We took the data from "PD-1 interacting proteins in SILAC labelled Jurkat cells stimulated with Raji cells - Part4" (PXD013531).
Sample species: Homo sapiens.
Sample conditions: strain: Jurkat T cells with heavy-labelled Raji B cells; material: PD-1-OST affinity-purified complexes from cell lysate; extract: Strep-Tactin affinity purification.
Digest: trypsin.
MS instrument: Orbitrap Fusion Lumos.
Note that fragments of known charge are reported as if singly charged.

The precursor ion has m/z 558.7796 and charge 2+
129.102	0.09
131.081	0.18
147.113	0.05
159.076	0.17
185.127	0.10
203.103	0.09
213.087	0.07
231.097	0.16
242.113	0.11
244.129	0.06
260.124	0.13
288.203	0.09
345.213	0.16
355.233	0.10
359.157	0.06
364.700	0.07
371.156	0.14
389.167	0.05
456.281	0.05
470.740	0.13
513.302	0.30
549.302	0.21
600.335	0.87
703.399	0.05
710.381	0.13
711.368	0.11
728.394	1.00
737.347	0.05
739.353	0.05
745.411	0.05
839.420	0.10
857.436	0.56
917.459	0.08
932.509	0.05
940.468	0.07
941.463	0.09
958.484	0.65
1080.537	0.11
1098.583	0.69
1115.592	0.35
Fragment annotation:
- y1, 185.127
- y3, 355.233
- y4, 456.281
- y5, 513.302
- y6, 600.335
- y7, 728.394
- y7 2+, 364.700
- y8, 857.436
- y9, 958.484
- b2, 159.076
- b3, 260.124
- b4, 389.167
- y7-H2O, 710.381
- y7-NH3, 711.368
- y8-H2O, 839.420
- y9-H2O, 940.468
- y9-NH3, 941.463
- y9-H2O 2+, 470.740
- b3-H2O, 242.113
- b4-H2O, 371.156
- a2, 131.081
- int. TE-CO, 203.103
- int. TE-H2O, 213.087
- int. TE, 231.097
- int. TEQ, 359.157
Interpretation: SATEQSGTGIR[+10.0083] - near certain
Mods: a heavy SILAC label on R11
Formula: C37[13C]6H75N11[15N]4O19
Calculated monoisotopic mass: 1115.5446 Da
Cleavages seen: 8 of 10
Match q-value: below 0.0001
Neutral mass: 1115.545 Da
Residues whose order the peaks leave open: S1-A2, G9-I10